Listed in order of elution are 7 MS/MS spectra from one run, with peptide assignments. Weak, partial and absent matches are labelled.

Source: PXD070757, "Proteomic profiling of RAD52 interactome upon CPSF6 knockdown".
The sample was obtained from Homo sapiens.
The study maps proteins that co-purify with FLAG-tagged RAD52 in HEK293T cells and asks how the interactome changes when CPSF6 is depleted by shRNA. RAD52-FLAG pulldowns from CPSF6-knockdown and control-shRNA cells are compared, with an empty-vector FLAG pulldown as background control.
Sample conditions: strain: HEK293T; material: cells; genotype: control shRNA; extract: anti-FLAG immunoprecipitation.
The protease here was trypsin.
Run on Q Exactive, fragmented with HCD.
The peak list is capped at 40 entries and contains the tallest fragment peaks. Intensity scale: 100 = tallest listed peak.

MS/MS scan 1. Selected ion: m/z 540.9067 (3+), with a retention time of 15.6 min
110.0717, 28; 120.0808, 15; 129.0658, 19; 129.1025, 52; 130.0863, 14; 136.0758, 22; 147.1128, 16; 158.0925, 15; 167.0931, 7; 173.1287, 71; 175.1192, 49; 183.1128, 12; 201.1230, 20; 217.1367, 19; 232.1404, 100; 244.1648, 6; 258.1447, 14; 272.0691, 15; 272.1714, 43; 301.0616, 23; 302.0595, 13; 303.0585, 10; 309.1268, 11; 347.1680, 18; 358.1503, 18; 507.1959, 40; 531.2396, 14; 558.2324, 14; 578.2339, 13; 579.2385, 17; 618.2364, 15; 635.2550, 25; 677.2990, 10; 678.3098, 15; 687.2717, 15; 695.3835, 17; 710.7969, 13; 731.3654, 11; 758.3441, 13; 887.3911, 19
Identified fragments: imm H = 110.07, imm Y = 136.08, y1-17 = 158.09, a2 = 173.13, y1 = 175.12, b2-18 = 183.11, b2 = 201.12, y2 = 232.14, y5-18^2+ = 309.13, y3 = 347.17, YH[Carbamidomethyl] internal = 358.15, y4 = 507.20, YH[Carbamidomethyl]AE internal = 558.23, y5-17 = 618.24, y5 = 635.26, y11^2+ = 710.80, b6 = 758.34, b7 = 887.39
Assignment: TVYH[Carbamidomethyl]AEEVQC[Carbamidomethyl]DGR [0.55] or TVYHAE[Carbamidomethyl]EVQC[Carbamidomethyl]DGR [0.15]
Precursor neutral mass: 1619.698 Da

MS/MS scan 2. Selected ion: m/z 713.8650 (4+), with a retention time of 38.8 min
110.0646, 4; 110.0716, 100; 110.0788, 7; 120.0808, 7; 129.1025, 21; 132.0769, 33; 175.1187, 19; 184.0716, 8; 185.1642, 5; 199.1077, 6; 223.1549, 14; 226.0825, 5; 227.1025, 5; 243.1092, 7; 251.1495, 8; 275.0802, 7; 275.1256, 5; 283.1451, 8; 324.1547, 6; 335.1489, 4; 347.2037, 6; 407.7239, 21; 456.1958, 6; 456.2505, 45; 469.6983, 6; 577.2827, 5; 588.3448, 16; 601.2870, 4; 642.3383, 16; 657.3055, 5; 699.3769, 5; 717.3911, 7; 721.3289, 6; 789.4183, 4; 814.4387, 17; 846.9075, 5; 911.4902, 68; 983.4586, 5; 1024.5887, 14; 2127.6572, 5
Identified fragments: imm H = 110.07, y1 = 175.12, PE-28 internal = 199.11, LH-28 internal = 223.15, PE internal = 227.10, LH internal = 251.15, b2 = 275.08, HH internal = 275.13, PPE internal = 324.15, y3 = 347.20, y7^2+ = 407.72, y8^2+ = 456.25, y5 = 588.34, b11^2+ = 657.31, y6-18 = 699.38, y6 = 717.39, b12^2+ = 721.33, y7 = 814.44, y8 = 911.49
Assignment: [Carbamidomethyl]-GC[Carbamidomethyl]GPEKDHVYLQLHHLPPEQLATR [0.30]
Precursor neutral mass: 2851.431 Da

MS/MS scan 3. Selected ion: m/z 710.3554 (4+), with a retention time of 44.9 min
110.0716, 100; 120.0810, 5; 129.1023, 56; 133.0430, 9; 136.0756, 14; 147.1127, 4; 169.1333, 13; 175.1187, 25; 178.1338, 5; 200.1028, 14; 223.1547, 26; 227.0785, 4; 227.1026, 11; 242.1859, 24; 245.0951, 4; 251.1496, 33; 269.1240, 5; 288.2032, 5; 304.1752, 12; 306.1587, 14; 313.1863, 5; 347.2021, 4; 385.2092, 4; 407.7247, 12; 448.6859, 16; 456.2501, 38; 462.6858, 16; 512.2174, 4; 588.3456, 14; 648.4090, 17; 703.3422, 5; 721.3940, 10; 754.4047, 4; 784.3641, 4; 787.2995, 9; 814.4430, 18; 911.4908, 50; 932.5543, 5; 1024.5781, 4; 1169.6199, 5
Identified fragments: imm H = 110.07, imm C(cam) = 133.04, imm Y = 136.08, y1 = 175.12, LH-28 internal = 223.15, PE internal = 227.10, LH internal = 251.15, QLA internal = 313.19, y3 = 347.20, y7^2+ = 407.72, y8^2+ = 456.25, b8^2+ = 462.69, b9^2+ = 512.22, y5 = 588.35, b7 = 787.30, y7 = 814.44, y8 = 911.49, y9 = 1024.58
Assignment: [Carbamyl]-GC[Carbamidomethyl]GPEKDHVYLQLHHLPPEQLATR [0.40]
Precursor neutral mass: 2837.392 Da

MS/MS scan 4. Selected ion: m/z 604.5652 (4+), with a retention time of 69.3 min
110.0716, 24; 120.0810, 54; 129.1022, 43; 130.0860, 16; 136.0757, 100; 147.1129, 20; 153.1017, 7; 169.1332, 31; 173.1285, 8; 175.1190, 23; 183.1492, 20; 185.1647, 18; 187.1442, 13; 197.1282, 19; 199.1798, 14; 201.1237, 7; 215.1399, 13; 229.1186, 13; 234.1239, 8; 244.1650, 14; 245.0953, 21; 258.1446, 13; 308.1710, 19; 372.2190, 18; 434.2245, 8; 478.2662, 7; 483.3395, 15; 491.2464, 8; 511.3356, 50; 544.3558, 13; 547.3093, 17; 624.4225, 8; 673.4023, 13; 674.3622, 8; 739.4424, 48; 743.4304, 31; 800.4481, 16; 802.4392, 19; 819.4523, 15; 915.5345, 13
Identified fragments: y1-18 = 129.10, y1-17 = 130.09, y1 = 147.11, y2-17 = 258.14, a4 = 483.34, b4 = 511.34, y4 = 544.36, b5 = 624.42, y5 = 673.40, b6 = 739.44, y6 = 802.44, y7 = 915.53
Assignment: [Carbamidomethyl]-RLLALDPMM[Oxidation]EQEIEEIRQK [0.20] or [Carbamidomethyl]-RLLALDPM[Oxidation]MEQEIEEIRQK [0.15]
Precursor neutral mass: 2414.232 Da

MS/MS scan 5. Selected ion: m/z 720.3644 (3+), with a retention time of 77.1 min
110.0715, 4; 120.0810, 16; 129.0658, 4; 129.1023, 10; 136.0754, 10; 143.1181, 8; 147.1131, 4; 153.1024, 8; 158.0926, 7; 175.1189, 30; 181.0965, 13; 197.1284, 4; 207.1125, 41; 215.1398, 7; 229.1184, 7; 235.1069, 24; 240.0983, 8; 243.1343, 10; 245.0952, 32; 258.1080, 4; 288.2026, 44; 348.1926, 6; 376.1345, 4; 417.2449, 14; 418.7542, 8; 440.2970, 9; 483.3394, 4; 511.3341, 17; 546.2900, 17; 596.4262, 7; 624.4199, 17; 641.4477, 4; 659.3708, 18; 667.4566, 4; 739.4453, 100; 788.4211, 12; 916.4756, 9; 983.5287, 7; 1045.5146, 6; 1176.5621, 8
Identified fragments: y1-17 = 158.09, y1 = 175.12, EI-28 internal = 215.14, LD internal = 229.12, EQ-18 internal = 240.10, EI internal = 243.13, PM[Oxidation] internal = 245.10, EQ internal = 258.11, y2 = 288.20, PM[Oxidation]M internal = 376.13, y3 = 417.24, b7^2+ = 418.75, b3 = 440.30, a4 = 483.34, b4 = 511.33, y4 = 546.29, a5 = 596.43, b5 = 624.42, y5 = 659.37, b6 = 739.45, y6 = 788.42, y7 = 916.48, b8 = 983.53, y8 = 1045.51, y9 = 1176.56
Assignment: [Carbamidomethyl]-RLLALDPM[Oxidation]MEQEIEEIR [0.70]
Precursor neutral mass: 2158.071 Da

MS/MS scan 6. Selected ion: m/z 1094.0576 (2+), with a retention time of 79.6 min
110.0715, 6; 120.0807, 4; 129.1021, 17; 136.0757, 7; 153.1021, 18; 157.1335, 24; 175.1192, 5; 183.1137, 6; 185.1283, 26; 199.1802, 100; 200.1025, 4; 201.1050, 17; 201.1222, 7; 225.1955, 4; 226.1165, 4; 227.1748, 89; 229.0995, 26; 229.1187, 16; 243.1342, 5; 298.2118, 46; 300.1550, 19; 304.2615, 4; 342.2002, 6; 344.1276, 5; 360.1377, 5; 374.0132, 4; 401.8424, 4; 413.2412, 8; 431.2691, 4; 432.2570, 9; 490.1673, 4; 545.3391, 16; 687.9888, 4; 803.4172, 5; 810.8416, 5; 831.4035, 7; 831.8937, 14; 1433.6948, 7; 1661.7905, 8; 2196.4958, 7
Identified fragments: y1-18 = 129.10, LA-28 internal = 157.13, LA internal = 185.13, a2 = 199.18, PM-28 internal = 201.11, LD-28 internal = 201.12, b2 = 227.17, PM internal = 229.10, LD internal = 229.12, EI internal = 243.13, b3 = 298.21, ALD internal = 300.16, DPM internal = 344.13, PMM internal = 360.14, LALD internal = 413.24, y3 = 432.26, y4 = 545.34, y6 = 803.42, y13^2+ = 831.40, y11 = 1433.69, y13 = 1661.79
Assignment: LLALDPMMEQEIEEIRQ[Deamidated]K [0.45] or LLALDPMMEQEIEEIR[Deamidated]QK [0.30]
Precursor neutral mass: 2186.101 Da

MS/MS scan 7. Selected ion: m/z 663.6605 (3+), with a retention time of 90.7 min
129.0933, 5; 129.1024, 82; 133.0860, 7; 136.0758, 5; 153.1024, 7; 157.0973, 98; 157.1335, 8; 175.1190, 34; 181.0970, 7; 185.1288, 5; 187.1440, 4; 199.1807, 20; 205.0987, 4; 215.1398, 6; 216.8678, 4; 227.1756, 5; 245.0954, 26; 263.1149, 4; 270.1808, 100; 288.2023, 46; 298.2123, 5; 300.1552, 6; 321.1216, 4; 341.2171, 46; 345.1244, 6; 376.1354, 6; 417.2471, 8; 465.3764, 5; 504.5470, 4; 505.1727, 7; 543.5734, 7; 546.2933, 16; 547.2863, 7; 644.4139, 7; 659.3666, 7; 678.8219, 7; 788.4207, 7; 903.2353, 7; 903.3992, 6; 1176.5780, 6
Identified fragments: a1 = 129.10, b1 = 157.10, LA-28 internal = 157.13, y1 = 175.12, LA internal = 185.13, b2 = 270.18, y2 = 288.20, LAL internal = 298.21, ALD internal = 300.16, b3 = 341.22, PMM[Oxidation] internal = 376.14, y3 = 417.25, y4 = 546.29, y5 = 659.37, y6 = 788.42
Assignment: [Carbamyl]-LLALDPMM[Oxidation]EQEIEEIR [0.55] or [Carbamyl]-LLALDPM[Oxidation]MEQEIEEIR [0.35]
Precursor neutral mass: 1987.960 Da